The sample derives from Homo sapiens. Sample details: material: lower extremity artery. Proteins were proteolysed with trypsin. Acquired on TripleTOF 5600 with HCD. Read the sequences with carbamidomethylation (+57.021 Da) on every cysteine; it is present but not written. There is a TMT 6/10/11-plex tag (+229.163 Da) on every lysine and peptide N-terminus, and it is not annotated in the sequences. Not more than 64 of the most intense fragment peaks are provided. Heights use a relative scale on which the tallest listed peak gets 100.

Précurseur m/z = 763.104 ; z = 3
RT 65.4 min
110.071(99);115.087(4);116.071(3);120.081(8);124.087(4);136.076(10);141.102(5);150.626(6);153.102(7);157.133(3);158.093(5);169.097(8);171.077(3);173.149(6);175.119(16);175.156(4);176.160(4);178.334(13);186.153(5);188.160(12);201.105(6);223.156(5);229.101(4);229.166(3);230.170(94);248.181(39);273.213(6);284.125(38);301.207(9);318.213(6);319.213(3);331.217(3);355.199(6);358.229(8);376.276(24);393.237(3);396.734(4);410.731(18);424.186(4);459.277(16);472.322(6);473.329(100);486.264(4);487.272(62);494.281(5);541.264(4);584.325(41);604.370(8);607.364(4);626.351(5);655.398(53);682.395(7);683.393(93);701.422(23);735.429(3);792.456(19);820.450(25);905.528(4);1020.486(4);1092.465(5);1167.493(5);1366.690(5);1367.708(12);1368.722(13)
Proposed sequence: AGEPVHIPADVTGLPMPK, very strong
Molecular formula: C98[13C]8H173N23[15N]2O28S; Theoretical neutral mass: 2286.2812 Da; Residues the ladder does not order: I7-L14
Annotation:
110.071,Imm-H
141.102,internal-PA-CO
169.097,internal-PA
201.105,internal-PM-CO
229.101,internal-PM
230.170,whole tag
273.213,a(1)
284.125,internal-GEP
301.207,b(1)
358.229,b(2)
376.276,y(1)
410.731,b(6)(2+)
459.277,a(3)
473.329,y(2)
487.272,b(3)
541.264,internal-PADVTG
584.325,b(4)
604.370,y(3)
655.398,a(5)
683.393,b(5)
701.422,y(4)
792.456,a(6)
820.450,b(6)